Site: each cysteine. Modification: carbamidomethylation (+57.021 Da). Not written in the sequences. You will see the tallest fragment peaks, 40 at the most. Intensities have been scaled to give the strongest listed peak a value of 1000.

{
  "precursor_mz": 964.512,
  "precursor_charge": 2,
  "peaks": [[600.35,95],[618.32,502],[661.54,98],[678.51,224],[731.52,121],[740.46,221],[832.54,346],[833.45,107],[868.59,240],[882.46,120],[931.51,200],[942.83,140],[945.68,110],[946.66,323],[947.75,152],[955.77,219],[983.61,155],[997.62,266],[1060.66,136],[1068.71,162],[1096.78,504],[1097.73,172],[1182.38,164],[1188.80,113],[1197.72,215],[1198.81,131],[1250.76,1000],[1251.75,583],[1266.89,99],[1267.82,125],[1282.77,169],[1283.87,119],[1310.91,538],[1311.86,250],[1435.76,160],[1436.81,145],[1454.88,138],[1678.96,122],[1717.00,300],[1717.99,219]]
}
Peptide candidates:
#1 R(+10.01)LSPFETGVVTIGSFDGK(+8.01) [85%]
PTMs: a heavy SILAC label on R1 and a heavy SILAC label on K18
Share of listed intensity explained: 52%
Cleavages seen: 7 of 17
Species: Staphylococcus aureus
Fragment annotation: 600.35 (y6-H2O) | 618.32 (y6) | 731.52 (y7) | 740.46 (b6) | 832.54 (y8) | 833.45 (y8 isotope) | 931.51 (y9) | 955.77 (prec-H2O 2+) | 997.62 (b9) | 1068.71 (a10) | 1096.78 (b10) | 1097.73 (b10 isotope) | 1188.80 (y12) | 1197.72 (b11) | 1198.81 (b11 isotope) | 1310.91 (b12) | 1311.86 (b12 isotope) | 1454.88 (b14) | 1717.00 (b16) | 1717.99 (b16 isotope)

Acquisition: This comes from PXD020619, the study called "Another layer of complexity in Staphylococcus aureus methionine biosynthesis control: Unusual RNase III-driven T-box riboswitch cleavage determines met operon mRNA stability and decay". The sample comes from Staphylococcus aureus subsp. aureus str. Newman. Recorded for this sample: strain: Newman; material: cells; medium: chemically defined medium without methionine; treatment: methionine addition after methionine deprivation; dose: 10 mM methionine. The protein sample was treated with trypsin for digestion. Fragment masses are of low resolution, good to about 0.5 m/z.